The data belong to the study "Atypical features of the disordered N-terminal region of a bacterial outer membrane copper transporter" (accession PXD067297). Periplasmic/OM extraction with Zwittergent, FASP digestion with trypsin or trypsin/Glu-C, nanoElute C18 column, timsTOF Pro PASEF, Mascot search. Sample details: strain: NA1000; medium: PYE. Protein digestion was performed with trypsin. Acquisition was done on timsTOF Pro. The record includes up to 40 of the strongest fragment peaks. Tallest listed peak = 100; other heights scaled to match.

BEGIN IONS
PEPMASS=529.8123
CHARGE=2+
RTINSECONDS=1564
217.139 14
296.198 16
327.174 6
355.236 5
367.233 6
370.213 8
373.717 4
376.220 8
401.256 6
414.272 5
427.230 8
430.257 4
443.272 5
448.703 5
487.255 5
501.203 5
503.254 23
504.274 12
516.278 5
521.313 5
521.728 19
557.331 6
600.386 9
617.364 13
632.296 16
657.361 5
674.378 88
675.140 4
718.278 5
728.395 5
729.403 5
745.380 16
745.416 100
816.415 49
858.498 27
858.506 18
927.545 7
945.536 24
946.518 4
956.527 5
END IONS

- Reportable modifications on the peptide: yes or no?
  Negative.

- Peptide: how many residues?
  Residues: 10.

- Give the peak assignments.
  376.220	y3 +QTK
504.274	y4 +Q
617.364	y5 +I
674.378	y6 +G
745.416	y7 +A
858.506	y8 +I
945.536	y9 +S
487.255	y4-NH3
657.361	y6-NH3
728.395	y7-NH3
296.198	b3-H2O
367.233	b4-H2O
355.236	internal-IAGI
427.230	internal-GIQQ

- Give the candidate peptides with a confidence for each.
  LSIAGIQQTK
Confidence: 0.99
Competing matches: none close

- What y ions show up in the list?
  y3, y4, y5, y6, y7, y8 and y9.

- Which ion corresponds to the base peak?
  The peak at m/z 745.416 is the ion y7, which here means the last 7 residues (AGIQQTK), charge 1+.

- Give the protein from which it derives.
  M16 family peptidase (CCNA_02661, A0A0H3CB39), residues 623 to 632.